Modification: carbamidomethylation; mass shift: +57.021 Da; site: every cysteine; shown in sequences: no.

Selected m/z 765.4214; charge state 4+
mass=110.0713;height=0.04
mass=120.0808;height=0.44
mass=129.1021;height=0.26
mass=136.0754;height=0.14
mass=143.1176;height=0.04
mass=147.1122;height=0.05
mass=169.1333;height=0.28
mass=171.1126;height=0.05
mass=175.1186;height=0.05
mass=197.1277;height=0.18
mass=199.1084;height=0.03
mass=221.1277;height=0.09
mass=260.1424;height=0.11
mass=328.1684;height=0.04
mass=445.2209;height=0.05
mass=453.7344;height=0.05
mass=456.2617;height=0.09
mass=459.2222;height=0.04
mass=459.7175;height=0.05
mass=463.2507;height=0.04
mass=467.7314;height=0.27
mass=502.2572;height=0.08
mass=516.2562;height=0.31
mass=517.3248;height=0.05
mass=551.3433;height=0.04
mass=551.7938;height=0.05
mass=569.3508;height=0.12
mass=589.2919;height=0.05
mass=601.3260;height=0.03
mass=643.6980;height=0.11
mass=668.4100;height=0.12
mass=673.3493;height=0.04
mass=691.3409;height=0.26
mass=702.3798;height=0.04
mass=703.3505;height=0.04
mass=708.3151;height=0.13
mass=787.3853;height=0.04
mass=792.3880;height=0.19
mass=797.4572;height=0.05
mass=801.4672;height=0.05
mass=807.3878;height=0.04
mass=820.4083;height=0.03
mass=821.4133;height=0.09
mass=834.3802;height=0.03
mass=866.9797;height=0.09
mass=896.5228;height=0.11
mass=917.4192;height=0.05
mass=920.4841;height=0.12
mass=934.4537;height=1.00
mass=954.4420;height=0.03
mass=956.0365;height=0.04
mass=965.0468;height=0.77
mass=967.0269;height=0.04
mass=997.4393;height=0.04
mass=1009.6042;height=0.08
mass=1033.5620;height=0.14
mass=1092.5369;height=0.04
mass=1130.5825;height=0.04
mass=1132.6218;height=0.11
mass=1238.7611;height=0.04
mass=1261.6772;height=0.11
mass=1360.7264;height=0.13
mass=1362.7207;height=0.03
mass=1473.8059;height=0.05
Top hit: FAGLHFFNPVPVMKLVEVIKTPMTSQK
Match probability: 99%
Modified residues: none | Theoretical neutral mass: 3057.6548 Da | Mass error: +0.6 ppm | Explained intensity: 77% | Bond coverage: 17 of 26 | Source protein: Hydroxyacyl-coenzyme A dehydrogenase, mitochondrial (HADH, Q16836) | Residues: 166-192 | Species: Homo sapiens | Precursor neutral mass: 3057.656 Da
Fragment assignments: 110.0713 is immonium H; 120.0808 is immonium F; 129.1021 is y1-H2O+; 143.1176 is int GL-CO; 147.1122 is y1+; 169.1333 is int PV-CO; 171.1126 is int GL; 197.1277 is int PV; 199.1084 is int TP; 260.1424 is int MK; 328.1684 is b6-H2O++; 456.2617 is int PVMK; 459.2222 is b8-NH3++; 463.2507 is y4+; 467.7314 is b8++; 516.2562 is b9++; 643.6980 is y17+++; 668.4100 is int PVMKLV; 673.3493 is b6+; 691.3409 is y6+; 792.3880 is y7+; 801.4672 is y14++; 820.4083 is b7+; 866.9797 is y15++; 917.4192 is b8-NH3+; 920.4841 is y8+; 934.4537 is b8+; 956.0365 is y17-H2O++; 965.0468 is y17++; 1033.5620 is y9+; 1130.5825 is b10+; 1132.6218 is y10+; 1261.6772 is y11+; 1360.7264 is y12+; 1473.8059 is y13+

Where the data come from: The sample analysed here came from Homo sapiens. Cleaved with trypsin. For these spectra the fragmentation method was HCD.